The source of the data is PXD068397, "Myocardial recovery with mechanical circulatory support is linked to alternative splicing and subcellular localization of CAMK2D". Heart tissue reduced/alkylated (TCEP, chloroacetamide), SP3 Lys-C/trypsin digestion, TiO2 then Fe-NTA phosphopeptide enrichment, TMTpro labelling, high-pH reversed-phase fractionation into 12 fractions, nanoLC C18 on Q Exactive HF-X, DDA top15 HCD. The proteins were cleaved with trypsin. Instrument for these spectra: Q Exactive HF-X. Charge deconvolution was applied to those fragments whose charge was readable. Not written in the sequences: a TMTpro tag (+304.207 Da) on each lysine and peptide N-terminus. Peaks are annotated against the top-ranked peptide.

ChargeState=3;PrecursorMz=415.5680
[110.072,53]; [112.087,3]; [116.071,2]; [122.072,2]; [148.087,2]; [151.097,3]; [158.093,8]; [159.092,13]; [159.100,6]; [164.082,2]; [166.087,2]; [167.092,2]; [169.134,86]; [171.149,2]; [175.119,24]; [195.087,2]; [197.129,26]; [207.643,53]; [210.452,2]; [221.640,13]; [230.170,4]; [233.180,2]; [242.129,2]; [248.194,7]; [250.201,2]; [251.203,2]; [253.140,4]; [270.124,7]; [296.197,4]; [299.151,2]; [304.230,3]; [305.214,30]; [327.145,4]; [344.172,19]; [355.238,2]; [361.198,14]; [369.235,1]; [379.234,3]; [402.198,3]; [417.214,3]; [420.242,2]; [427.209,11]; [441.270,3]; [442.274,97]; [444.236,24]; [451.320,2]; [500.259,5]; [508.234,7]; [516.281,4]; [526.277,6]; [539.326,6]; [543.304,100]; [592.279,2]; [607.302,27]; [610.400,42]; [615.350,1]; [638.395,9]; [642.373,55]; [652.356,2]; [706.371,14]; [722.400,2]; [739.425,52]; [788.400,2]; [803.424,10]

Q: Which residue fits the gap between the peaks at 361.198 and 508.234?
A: The gap equals 147.036 and corresponds to methionine (M) with oxidation, which has a residue mass of 147.035.

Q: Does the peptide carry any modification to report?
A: Yep: oxidation on M5.

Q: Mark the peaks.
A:
ion	m/z
immonium H	110.072
immonium R-NH3	112.087
y1-NH3	158.093
immonium W	159.092
y1	175.119
b1^2+	221.640
PVV internal	296.197
cleaved tag	305.214
y2-NH3	344.172
y2	361.198
b4^2+	369.235
b1	442.274
y3-CH4SO	444.236
y3	508.234
b2	539.326
y4-CH4SO	543.304
y4	607.302
a3	610.400
b3	638.395
y5-CH4SO	642.373
y5	706.371
y6-CH4SO	739.425
y6	803.424

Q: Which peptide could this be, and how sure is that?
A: HPVVM(ox)WR (near certain)